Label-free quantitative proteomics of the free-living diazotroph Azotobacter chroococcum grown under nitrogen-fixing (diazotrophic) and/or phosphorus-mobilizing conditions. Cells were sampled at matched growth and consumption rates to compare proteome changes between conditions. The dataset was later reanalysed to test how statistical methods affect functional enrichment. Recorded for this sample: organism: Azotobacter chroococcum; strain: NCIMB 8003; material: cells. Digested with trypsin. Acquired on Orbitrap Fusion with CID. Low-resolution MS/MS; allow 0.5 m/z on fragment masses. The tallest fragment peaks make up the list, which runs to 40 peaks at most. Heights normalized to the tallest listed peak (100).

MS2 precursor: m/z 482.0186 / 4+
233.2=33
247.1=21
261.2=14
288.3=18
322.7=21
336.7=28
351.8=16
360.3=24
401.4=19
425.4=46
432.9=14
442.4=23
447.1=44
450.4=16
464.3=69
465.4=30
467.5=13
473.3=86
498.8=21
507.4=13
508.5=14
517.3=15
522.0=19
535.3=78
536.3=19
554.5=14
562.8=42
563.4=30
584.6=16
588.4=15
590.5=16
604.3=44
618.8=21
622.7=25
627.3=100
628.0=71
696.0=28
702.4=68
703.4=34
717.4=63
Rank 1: RPAPLHEQLYQNFRR (high)
Molecular formula: C86H133N29O22
Precursor mass error: +14.2 ppm
Bonds covered: 6 of 14
Order taken from the database: P2-L5, Y10-R15
Peak labels:
  336.7 b6^2
  401.4 b7^2
  442.4 y6^2
  464.3 y10^3
  498.8 y7^2
  517.3 b5-H2O
  522.0 b9^2
  535.3 b5
  536.3 b5 M+1
  562.8 y8^2
  590.5 y14^3
  627.3 y9^2
  696.0 y10^2
  702.4 y5-H2O
  703.4 y5-H2O M+1